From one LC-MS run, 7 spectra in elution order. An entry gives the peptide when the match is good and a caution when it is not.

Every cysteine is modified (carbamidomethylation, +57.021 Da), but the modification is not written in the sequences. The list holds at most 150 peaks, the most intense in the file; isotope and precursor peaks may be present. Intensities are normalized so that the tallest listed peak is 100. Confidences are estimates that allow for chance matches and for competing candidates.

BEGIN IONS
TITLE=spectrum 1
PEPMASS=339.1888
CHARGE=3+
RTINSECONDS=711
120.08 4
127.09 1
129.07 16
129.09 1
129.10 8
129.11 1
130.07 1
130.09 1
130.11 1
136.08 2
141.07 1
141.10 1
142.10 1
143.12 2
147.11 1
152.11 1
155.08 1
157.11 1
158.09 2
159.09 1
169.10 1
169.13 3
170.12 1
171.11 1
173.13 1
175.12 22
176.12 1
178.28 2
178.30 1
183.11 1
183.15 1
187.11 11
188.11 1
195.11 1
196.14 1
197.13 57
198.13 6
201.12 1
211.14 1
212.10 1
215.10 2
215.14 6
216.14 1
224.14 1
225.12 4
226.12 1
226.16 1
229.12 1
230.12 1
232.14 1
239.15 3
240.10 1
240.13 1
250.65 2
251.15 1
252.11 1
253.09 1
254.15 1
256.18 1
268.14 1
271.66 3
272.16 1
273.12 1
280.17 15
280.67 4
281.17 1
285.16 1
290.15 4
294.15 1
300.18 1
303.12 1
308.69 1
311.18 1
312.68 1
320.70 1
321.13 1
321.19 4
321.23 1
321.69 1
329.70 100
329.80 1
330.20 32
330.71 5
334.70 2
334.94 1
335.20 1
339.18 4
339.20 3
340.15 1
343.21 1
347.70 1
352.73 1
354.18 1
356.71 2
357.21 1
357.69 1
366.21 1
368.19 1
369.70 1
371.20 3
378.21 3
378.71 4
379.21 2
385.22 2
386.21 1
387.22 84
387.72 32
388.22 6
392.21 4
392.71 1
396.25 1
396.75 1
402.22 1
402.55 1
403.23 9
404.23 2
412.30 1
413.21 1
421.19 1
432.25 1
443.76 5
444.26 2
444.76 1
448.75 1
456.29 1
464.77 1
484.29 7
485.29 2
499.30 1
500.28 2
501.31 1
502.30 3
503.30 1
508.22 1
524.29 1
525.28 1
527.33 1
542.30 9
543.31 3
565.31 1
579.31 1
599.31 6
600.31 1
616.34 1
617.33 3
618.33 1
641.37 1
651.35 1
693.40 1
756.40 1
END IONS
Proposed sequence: EIDVRIDR
Certainty: 0.50
Other contenders: EIDVRLDR (prob. 0.50)
Observed mass: 1014.545 Da
Fragment annotation (top candidate):
175.12: y1
290.15: y2
403.23: y3
280.17: y4^2+
329.70: y5^2+
387.22: y6^2+
443.76: y7^2+
157.11: y1-H2O
158.09: y1-NH3
273.12: y2-NH3
385.22: y3-H2O
542.30: y4-NH3
271.66: y4-NH3^2+
641.37: y5-NH3
320.70: y5-H2O^2+
321.19: y5-NH3^2+
756.40: y6-NH3
378.21: y6-H2O^2+
378.71: y6-NH3^2+
225.12: b2-H2O
215.14: a2
187.11: int. DV-CO
201.12: int. ID-CO
215.10: int. DV
229.12: int. ID
256.18: int. VR
371.20: int. DVR
484.29: int. IDVR
129.11: R immonium
176.12: y1 13C
188.11: int. DV-CO 13C
216.14: a2 13C
272.16: y4-NH3^2+ 13C
280.67: y4^2+ 13C
281.17: y4^2+ 13C2
330.20: y5^2+ 13C
330.71: y5^2+ 13C2
379.21: y6-NH3^2+ 13C
387.72: y6^2+ 13C
388.22: y6^2+ 13C2
404.23: y3 13C
444.26: y7^2+ 13C
485.29: int. IDVR 13C
543.31: y4-NH3 13C

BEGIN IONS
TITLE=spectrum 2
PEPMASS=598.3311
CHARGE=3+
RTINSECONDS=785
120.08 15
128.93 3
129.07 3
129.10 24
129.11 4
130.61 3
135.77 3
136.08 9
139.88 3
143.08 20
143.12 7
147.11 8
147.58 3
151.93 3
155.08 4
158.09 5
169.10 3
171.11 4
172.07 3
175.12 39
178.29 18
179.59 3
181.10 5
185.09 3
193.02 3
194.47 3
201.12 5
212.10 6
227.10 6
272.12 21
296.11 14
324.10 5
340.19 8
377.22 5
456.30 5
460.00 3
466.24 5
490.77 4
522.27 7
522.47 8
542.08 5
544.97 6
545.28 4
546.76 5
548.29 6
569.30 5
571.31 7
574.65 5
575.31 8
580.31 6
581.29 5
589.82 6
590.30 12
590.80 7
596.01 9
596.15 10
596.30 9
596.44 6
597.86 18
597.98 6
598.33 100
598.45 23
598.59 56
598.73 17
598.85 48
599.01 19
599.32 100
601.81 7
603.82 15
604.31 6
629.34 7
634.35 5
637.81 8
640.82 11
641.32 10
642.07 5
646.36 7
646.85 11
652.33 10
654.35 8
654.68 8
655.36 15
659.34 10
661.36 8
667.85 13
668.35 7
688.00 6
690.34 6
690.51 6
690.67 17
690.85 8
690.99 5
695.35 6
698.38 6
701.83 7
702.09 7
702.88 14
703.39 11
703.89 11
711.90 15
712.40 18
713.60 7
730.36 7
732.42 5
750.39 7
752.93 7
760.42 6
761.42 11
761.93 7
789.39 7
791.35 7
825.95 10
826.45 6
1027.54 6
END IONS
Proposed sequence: AAEVLISQLDREHRR
Certainty: 0.90
Taxon: Mus musculus
Observed mass: 1791.971 Da
Fragment annotation:
175.12: y1
377.22: y5^2+
655.36: y10^2+
711.90: y11^2+
761.42: y12^2+
825.95: y13^2+
574.65: y14^3+
143.08: b2
272.12: b3
158.09: y1-NH3
589.82: y9-H2O^2+
590.30: y9-NH3^2+
646.36: y10-H2O^2+
646.85: y10-NH3^2+
702.88: y11-H2O^2+
752.93: y12-NH3^2+
654.35: b12-H2O^2+
598.33: precursor^3+
590.80: y9-NH3^2+ 13C
703.39: y11-H2O^2+ 13C
703.89: y11-H2O^2+ 13C2
712.40: y11^2+ 13C
826.45: y13^2+ 13C

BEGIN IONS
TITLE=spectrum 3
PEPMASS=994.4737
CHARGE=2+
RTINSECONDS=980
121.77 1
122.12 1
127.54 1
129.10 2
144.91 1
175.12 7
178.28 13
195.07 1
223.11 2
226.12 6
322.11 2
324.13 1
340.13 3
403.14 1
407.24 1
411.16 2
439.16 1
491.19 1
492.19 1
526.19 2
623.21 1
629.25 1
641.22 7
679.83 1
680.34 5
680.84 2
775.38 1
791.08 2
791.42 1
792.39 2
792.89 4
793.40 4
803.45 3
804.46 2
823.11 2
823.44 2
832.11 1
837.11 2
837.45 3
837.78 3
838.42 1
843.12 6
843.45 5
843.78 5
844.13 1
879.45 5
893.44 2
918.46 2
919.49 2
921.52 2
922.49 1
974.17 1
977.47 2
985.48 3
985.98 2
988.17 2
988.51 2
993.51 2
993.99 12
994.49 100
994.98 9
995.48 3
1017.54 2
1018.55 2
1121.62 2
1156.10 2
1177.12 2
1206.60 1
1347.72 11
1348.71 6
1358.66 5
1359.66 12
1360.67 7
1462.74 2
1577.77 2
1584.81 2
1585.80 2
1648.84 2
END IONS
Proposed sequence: DSHADDPESIKTQELFR
Certainty: 0.99
Taxon: Mus musculus
Observed mass: 1986.933 Da
Fragment annotation:
175.12: y1
921.52: y7
1121.62: y9
1347.72: y11
1462.74: y12
1577.77: y13
1648.84: y14
893.44: y15^2+
340.13: b3
411.16: b4
526.19: b5
641.22: b6
322.11: b3-H2O
623.21: b6-H2O
985.48: precursor-H2O^2+
324.13: int. HAD
439.16: int. HADD
985.98: precursor-H2O^2+ 13C
1348.71: y11 13C
Another precursor seems to contribute: EASDPQPEDVDGGLKSWR (2+), giving b4 403.14, y7 803.45, y9 1017.54, y12 1358.66

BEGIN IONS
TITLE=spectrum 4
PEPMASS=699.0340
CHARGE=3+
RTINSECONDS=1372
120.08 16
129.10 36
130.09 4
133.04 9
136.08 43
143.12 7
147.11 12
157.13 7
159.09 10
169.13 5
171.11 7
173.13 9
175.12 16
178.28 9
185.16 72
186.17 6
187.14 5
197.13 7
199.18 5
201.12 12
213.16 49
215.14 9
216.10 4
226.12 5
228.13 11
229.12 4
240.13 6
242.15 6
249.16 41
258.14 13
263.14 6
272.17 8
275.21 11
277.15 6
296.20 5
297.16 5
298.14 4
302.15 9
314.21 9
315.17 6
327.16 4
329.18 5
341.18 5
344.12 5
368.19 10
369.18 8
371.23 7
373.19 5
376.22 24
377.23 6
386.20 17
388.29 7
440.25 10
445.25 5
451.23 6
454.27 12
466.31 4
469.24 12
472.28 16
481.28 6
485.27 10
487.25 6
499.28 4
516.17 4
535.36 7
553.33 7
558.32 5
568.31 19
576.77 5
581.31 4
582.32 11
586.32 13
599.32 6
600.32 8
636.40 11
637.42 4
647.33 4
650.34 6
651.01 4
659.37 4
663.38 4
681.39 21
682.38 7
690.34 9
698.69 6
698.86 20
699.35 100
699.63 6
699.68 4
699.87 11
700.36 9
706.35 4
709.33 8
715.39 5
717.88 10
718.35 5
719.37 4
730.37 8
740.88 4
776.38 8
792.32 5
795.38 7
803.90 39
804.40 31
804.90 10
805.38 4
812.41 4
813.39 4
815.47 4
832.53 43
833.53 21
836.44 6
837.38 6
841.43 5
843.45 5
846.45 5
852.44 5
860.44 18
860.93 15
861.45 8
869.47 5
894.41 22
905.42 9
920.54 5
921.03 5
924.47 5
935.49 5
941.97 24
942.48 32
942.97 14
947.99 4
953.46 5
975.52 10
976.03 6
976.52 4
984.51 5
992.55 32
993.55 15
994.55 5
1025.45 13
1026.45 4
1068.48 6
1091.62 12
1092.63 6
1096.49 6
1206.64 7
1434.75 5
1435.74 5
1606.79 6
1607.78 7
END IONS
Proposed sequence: IVYIGDGGNDVCPVTFLKK
Certainty: 0.99
Taxon: Mus musculus
Observed mass: 2094.080 Da
Fragment annotation:
147.11: y1
275.21: y2
388.29: y3
535.36: y4
636.40: y5
832.53: y7
992.55: y8
1091.62: y9
1206.64: y10
1434.75: y13
717.88: y13^2+
1606.79: y15
803.90: y15^2+
860.44: y16^2+
941.97: y17^2+
213.16: b2
376.22: b3
129.10: y1-H2O
130.09: y1-NH3
975.52: y8-NH3
795.38: y15-NH3^2+
185.16: a2
344.12: int. DGGN
445.25: int. PVTF
120.08: F immonium
133.04: C(cam) immonium
136.08: Y immonium
186.17: a2 13C
377.23: b3 13C
804.40: y15^2+ 13C
804.90: y15^2+ 13C2
833.53: y7 13C
860.93: y16^2+ 13C
942.48: y17^2+ 13C
976.52: y8-NH3 13C
993.55: y8 13C
994.55: y8 13C2
1092.63: y9 13C
1435.74: y13 13C

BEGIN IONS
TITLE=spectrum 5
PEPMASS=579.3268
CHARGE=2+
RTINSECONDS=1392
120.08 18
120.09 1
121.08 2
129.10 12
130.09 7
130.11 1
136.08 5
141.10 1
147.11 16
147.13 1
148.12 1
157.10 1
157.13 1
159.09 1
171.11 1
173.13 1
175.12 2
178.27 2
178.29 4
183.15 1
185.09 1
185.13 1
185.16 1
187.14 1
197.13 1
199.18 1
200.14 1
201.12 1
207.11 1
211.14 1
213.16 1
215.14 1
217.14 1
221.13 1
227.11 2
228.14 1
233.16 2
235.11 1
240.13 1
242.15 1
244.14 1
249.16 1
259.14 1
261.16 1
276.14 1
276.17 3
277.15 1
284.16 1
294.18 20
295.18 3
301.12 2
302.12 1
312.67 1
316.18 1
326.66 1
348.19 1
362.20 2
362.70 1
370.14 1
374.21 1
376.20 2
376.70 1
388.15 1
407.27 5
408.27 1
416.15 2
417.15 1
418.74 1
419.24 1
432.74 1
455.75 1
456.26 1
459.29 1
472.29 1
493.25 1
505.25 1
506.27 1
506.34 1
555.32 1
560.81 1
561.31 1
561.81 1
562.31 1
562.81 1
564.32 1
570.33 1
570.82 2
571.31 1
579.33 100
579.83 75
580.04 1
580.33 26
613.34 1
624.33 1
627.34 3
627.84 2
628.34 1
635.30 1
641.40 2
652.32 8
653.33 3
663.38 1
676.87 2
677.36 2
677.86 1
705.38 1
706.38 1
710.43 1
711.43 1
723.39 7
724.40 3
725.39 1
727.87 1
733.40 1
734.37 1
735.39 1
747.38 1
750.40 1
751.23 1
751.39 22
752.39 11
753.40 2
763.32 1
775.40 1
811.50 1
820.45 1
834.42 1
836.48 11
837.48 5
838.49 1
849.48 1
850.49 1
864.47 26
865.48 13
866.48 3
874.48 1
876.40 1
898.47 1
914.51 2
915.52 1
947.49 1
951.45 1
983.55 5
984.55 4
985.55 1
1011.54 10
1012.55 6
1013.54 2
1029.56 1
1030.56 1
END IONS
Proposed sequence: SRGFGFVLFK
Certainty: 0.99
Observed mass: 1156.639 Da
Fragment annotation:
147.11: y1
294.18: y2
407.27: y3
506.34: y4
710.43: y6
914.51: y8
244.14: b2
505.25: b5
652.32: b6
326.66: b6^2+
751.39: b7
376.20: b7^2+
864.47: b8
432.74: b8^2+
1011.54: b9
129.10: y1-H2O
130.09: y1-NH3
276.17: y2-H2O
277.15: y2-NH3
227.11: b2-NH3
635.30: b6-NH3
734.37: b7-NH3
624.33: a6
723.39: a7
836.48: a8
983.55: a9
570.33: precursor-H2O^2+
570.82: precursor-NH3^2+
579.33: precursor^2+
185.16: int. VL-CO
213.16: int. VL
233.16: int. LF-CO
261.16: int. LF
120.08: F immonium
121.08: F immonium 13C
130.11: y1-H2O 13C
148.12: y1 13C
295.18: y2 13C
376.70: b7^2+ 13C
408.27: y3 13C
579.83: precursor^2+ 13C
580.33: precursor^2+ 13C2
653.33: b6 13C
711.43: y6 13C
724.40: a7 13C
752.39: b7 13C
753.40: b7 13C2
837.48: a8 13C
838.49: a8 13C2
865.48: b8 13C
866.48: b8 13C2
915.52: y8 13C
984.55: a9 13C
985.55: a9 13C2
1012.55: b9 13C
1013.54: b9 13C2

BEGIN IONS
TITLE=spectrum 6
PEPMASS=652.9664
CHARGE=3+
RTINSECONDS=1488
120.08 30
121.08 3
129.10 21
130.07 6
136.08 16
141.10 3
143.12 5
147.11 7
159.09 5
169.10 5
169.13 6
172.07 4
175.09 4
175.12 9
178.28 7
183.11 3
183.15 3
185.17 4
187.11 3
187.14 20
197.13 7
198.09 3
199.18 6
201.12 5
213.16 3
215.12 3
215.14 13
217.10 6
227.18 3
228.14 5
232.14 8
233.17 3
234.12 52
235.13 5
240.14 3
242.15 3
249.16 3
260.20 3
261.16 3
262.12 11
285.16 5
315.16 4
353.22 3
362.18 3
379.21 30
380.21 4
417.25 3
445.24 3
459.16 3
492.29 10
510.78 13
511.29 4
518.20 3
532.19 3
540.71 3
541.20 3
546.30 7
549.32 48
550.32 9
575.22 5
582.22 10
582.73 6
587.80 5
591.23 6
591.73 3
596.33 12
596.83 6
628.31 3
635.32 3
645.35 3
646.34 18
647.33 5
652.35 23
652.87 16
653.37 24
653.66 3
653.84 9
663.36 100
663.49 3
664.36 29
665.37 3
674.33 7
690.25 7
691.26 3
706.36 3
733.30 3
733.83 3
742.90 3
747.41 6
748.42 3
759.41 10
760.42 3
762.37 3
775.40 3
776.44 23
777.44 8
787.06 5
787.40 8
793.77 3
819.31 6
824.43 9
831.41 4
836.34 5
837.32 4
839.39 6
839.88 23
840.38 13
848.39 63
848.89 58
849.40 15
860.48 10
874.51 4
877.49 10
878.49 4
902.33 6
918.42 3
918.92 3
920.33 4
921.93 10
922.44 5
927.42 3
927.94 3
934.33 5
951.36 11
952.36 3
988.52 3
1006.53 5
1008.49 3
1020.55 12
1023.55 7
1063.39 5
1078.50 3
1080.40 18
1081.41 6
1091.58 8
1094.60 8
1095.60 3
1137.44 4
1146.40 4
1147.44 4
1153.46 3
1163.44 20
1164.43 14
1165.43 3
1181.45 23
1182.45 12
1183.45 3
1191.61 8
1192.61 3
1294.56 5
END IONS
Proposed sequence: NFGDRMDDETLNGLFGR
Certainty: 0.99
Observed mass: 1955.877 Da
Fragment annotation:
175.12: y1
232.14: y2
379.21: y3
492.29: y4
549.32: y5
663.36: y6
776.44: y7
877.49: y8
1006.53: y9
762.37: y13^2+
848.39: y15^2+
921.93: y16^2+
262.12: b2
836.34: b7
951.36: b8
1080.40: b9
540.71: b9^2+
1181.45: b10
591.23: b10^2+
733.30: b13^2+
215.12: y2-NH3
362.18: y3-NH3
759.41: y7-NH3
988.52: y9-H2O
839.39: y15-H2O^2+
839.88: y15-NH3^2+
819.31: b7-NH3
934.33: b8-NH3
532.19: b9-NH3^2+
1163.44: b10-H2O
582.22: b10-H2O^2+
234.12: a2
1153.46: a10
172.07: int. NG
187.14: int. TL-CO
197.13: int. TL-H2O
215.14: int. TL
228.14: int. LN
233.17: int. LF-CO
261.16: int. LF
285.16: int. LNG
120.08: F immonium
121.08: F immonium 13C
235.13: a2 13C
380.21: y3 13C
550.32: y5 13C
582.73: b10-H2O^2+ 13C
664.36: y6 13C
760.42: y7-NH3 13C
777.44: y7 13C
840.38: y15-NH3^2+ 13C
848.89: y15^2+ 13C
849.40: y15^2+ 13C2
878.49: y8 13C
922.44: y16^2+ 13C
952.36: b8 13C
1081.41: b9 13C
1164.43: b10-H2O 13C
1165.43: b10-H2O 13C2
1182.45: b10 13C
1183.45: b10 13C2

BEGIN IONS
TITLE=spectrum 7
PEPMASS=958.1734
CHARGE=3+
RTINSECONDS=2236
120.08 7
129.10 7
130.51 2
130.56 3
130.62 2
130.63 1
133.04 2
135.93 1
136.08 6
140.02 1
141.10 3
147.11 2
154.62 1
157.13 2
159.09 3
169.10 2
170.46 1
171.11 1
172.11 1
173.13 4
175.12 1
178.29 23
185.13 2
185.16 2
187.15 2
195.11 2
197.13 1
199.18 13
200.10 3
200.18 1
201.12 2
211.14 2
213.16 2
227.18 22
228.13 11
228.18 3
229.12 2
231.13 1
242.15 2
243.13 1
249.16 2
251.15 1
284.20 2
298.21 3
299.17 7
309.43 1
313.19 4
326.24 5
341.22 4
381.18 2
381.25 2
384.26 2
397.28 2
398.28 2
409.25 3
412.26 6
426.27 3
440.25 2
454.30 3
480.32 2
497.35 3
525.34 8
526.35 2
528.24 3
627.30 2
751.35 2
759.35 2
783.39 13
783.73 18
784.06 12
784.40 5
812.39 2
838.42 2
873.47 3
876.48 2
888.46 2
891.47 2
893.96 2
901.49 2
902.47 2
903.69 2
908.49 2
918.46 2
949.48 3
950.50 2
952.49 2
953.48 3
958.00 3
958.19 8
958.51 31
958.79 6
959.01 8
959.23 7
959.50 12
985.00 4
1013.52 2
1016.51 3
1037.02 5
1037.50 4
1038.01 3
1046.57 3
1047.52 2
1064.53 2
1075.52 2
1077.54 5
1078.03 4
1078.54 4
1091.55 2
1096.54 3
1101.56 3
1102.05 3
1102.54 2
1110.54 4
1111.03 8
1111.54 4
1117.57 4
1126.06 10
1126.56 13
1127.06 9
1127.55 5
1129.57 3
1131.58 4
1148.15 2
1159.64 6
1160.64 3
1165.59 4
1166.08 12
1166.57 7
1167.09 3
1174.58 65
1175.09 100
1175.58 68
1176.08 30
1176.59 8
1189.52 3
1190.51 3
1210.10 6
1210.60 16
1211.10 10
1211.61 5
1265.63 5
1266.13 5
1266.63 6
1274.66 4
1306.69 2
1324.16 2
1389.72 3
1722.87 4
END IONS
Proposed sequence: LLVQAPPGEFVNAFDDLCLLIRDEK
Certainty: 0.90
Taxon: Mus musculus
Observed mass: 2871.498 Da
Fragment annotation:
147.11: y1
1046.57: y8
1159.64: y9
1077.54: y18^2+
1126.06: y19^2+
1174.58: y20^2+
1210.10: y21^2+
227.18: b2
326.24: b3
454.30: b4
525.34: b5
129.10: y1-H2O
1166.08: y20-NH3^2+
199.18: a2
497.35: a5
952.49: precursor-NH3^3+
299.17: int. VQA
341.22: int. LVQ
381.18: int. PPGE
412.26: int. LVQA
528.24: int. PPGEF
120.08: F immonium
133.04: C(cam) immonium
200.18: a2 13C
228.18: b2 13C
526.35: b5 13C
1126.56: y19^2+ 13C
1127.06: y19^2+ 13C2
1127.55: y19^2+ 13C3
1160.64: y9 13C
1166.57: y20-NH3^2+ 13C
1175.09: y20^2+ 13C
1175.58: y20^2+ 13C2
1176.08: y20^2+ 13C3
1210.60: y21^2+ 13C
1211.10: y21^2+ 13C2
1211.61: y21^2+ 13C3

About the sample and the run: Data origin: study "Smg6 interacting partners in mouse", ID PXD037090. In terms of species, the sample is from Mus musculus. The study asks how the NMD endonuclease SMG6 acts in male germ cells and whether it links to the chromatoid body and the piRNA pathway. Testis lysates from adult mice were immunoprecipitated with anti-SMG6, anti-SMG7 or rabbit IgG control, and the bound proteins were identified by mass spectrometry. Sample details: material: chromatoid body from testis; genotype: control (Smg6 floxed, Ngn3-Cre negative); extract: DDX4 immunoprecipitation (chromatoid body isolation). Protease used: trypsin. The measurements used LTQ Orbitrap Elite as the mass spectrometer and HCD for fragmentation.